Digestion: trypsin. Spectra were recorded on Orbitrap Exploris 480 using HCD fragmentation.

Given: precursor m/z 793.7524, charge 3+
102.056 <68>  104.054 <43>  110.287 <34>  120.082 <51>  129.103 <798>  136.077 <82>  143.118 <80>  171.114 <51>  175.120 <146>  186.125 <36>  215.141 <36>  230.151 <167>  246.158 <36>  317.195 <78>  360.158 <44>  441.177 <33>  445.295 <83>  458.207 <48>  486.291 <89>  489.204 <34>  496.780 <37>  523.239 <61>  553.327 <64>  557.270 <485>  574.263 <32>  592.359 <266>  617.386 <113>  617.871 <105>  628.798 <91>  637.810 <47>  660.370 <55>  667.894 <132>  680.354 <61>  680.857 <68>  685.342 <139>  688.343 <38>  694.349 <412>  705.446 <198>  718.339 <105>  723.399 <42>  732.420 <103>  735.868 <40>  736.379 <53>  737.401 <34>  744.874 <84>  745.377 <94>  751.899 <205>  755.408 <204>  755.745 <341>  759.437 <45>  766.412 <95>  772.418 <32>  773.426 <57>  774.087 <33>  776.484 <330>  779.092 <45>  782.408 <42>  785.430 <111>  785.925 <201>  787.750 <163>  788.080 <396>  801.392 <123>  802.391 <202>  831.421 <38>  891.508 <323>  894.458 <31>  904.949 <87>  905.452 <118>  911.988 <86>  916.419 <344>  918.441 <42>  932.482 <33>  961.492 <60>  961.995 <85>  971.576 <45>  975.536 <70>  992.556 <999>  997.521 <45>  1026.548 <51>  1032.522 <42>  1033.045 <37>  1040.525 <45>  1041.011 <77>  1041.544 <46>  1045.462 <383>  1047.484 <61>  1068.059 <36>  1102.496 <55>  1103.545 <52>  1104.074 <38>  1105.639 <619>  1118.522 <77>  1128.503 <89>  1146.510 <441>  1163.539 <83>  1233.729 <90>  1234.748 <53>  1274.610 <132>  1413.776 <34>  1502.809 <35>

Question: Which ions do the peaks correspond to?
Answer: E immonium = 102.056 | F immonium = 120.082 | y1 = 175.120 | int IT = 215.141 | int TK = 230.151 | y2 = 246.158 | y3 = 317.195 | int PFD = 360.158 | b4-NH3 = 441.177 | y4 = 445.295 | b4 = 458.207 | int PFDE = 489.204 | y9++ = 496.780 | b9++ = 523.239 | y10++ = 553.327 | b5 = 557.270 | y5 = 592.359 | b11-H2O++ = 628.798 | b11++ = 637.810 | y12++ = 667.894 | b12-H2O++ = 685.342 | b12++ = 694.349 | y6 = 705.446 | int PFDETK = 718.339 | y13-H2O++ = 723.399 | y13++ = 732.420 | b13-H2O++ = 735.868 | b13++ = 744.874 | b13++ isotope = 745.377 | y20+++ = 755.408 | y20+++ isotope = 755.745 | y7 = 776.484 | precursor-H2O+++ = 787.750 | precursor-NH3+++ = 788.080 | b7 = 801.392 | b14++ = 802.391 | y8 = 891.508 | b16++ = 894.458 | y16++ = 911.988 | b8 = 916.419 | y9-NH3 = 975.536 | y9 = 992.556 | b9 = 1045.462 | y10 = 1105.639 | a10 = 1118.522 | b10-H2O = 1128.503 | b10 = 1146.510 | y11 = 1233.729 | b11 = 1274.610

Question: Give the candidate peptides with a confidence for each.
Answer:
* DGREVPFDETKITDAIFKAAR (prob. 0.99)